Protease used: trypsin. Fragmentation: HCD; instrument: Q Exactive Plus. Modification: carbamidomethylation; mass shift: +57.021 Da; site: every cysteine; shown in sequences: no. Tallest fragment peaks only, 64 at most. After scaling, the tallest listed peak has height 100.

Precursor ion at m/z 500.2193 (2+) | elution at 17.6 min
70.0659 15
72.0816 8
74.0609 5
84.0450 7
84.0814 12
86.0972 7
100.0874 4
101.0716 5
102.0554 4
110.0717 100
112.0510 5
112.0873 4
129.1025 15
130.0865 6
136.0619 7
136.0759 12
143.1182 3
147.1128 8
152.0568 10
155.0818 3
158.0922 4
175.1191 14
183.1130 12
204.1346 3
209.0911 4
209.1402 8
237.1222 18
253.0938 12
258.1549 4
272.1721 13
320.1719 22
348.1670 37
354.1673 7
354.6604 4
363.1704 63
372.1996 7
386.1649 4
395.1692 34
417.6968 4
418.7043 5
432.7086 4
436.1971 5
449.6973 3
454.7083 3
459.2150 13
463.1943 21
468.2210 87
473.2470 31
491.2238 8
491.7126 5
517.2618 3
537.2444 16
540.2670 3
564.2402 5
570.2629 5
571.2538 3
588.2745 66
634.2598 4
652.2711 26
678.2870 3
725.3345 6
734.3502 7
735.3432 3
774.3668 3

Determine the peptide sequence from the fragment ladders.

Precursor m/z 500.2193, charge 2+, neutral mass 998.424 Da.

y series read C-terminus first; origin at water plus a proton (19.018):
y1 175.1191: +156.1013 = R
y3 436.1971: +261.0780 = a gap that fits C(+57.02) + T, or M(+15.99) + N (order open)
y4 537.2444: +101.0473 = T
y5 652.2711: +115.0267 = D
Subtracting the last y ion from MH+: 347.16 = a gap, left open

b ladder from the N-terminus, baseline proton = 1.007:
b? 348.1670: +347.1597 = a gap, left open
b? 463.1943: +115.0273 = D
b? 564.2402: +101.0459 = T
b? 678.2870: +114.0468 = N
Delta mass, final b ion to full peptide (MH+ minus water): 303.13 = a gap that fits M(+15.99) + R (order open)

Across the two ladders, b 678.2870 to the complement of y 175.1191: 147.03 = M(+15.99)

Partial sequence: (347.1597 Da)DTNM[Oxidation]R.

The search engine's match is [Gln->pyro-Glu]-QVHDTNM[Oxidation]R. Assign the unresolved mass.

The gap of 347.1597 is [Gln->pyro-Glu]-QVH, calculated 347.159.
Peptide mass: 998.424 Da (calculated).

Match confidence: very high, 99%
Fragment matches:
- immonium V, 72.0816
- immonium T, 74.0609
- a1+, 84.0450
- immonium Q, 101.0716
- immonium H, 110.0717
- immonium R-NH3, 112.0873
- y1-NH3+, 158.0922
- y1+, 175.1191
- a2+, 183.1130
- y2-CH4SO+, 258.1549
- a3+, 320.1719
- b3+, 348.1670
- y6-CH4SO++, 363.1704
- y3-CH4SO+, 372.1996
- y6-H2O++, 386.1649
- y6++, 395.1692
- y3+, 436.1971
- b4+, 463.1943
- parent-CH4SO++, 468.2210
- y4-CH4SO+, 473.2470
- y4+, 537.2444
- b5+, 564.2402
- y5-CH4SO+, 588.2745
- y5-H2O+, 634.2598
- y5+, 652.2711
- b6+, 678.2870
- y6-CH4SO+, 725.3345